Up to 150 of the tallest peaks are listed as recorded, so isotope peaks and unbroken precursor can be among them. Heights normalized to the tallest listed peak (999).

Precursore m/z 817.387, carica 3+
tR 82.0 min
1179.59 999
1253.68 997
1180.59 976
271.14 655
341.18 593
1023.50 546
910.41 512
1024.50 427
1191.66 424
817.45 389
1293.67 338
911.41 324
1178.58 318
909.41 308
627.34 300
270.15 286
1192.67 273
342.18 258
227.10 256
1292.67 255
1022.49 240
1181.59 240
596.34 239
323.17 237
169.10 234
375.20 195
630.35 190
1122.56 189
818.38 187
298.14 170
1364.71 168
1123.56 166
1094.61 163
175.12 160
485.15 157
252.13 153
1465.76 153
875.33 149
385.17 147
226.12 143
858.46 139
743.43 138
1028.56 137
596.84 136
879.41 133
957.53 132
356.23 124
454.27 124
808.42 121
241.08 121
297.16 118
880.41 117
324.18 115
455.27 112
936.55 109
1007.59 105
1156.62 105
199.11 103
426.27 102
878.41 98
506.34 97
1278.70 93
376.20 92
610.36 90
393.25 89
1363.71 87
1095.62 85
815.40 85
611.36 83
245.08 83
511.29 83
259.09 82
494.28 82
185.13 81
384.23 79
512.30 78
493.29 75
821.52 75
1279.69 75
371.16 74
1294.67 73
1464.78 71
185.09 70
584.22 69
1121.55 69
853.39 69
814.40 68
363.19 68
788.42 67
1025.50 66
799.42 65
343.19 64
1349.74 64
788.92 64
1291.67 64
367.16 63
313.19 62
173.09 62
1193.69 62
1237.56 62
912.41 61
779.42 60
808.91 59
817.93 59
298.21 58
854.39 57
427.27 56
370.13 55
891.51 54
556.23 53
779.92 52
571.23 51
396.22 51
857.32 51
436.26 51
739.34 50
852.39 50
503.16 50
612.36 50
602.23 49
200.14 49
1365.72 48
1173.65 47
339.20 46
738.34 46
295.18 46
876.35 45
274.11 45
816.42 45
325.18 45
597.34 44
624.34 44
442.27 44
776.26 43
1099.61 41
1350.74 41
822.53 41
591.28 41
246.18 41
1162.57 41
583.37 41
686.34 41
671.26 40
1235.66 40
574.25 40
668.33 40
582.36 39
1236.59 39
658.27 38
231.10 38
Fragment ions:
y2 +VK	246.18
y3 +F	393.25
y4 +L	506.34
y7 +TTI	821.52
y8 +D	936.55
y9 +A	1007.59
y10 +S	1094.61
y11 +P	1191.66
y11(2+)	596.34
y12 +S	1278.70
y13 +A	1349.74
y15(2+) +PE	788.42
b2 +EE	259.09
b4 +ED	503.16
b5 +V	602.23
b8 +SGE	875.33
y11-H2O	1173.65
y15-H2O(2+)	779.42
y20-NH3(2+)	1023.50
b2-H2O	241.08
b3-H2O	370.13
b4-H2O	485.15
b5-H2O	584.22
b6-H2O	671.26
b8-H2O	857.32
a2	231.10
y11(2+) isotope	596.84
y11(2+) 2nd isotope	597.34
y15-H2O(2+) isotope	779.92
y15(2+) isotope	788.92
y7 isotope	822.53
y10 isotope	1095.62
y11 isotope	1192.67
y12 isotope	1279.69
y13 isotope	1350.74
Top hit: EEEDVSGEPEASPSADTTILFVK
Estimated probability: 99%
PTMs: none; Formula: C105H164N24O43; Monoisotopic mass: 2449.1384 Da; Bonds covered: 14 of 22; Protein: Translocon-associated protein subunit alpha (SSR1, P43307); Position in protein: 69-91; Protein's organism: Homo sapiens; Observed mass: 2449.139 Da; Residues whose order the peaks leave open: E3-D4, S6-E8, P9-E10, T17-I19, V22-K23

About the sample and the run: Sampled organism(s): Homo sapiens. Recorded for this sample: time: 7 h; method: label-free. Proteolytic enzyme: trypsin. Fragmentation = HCD.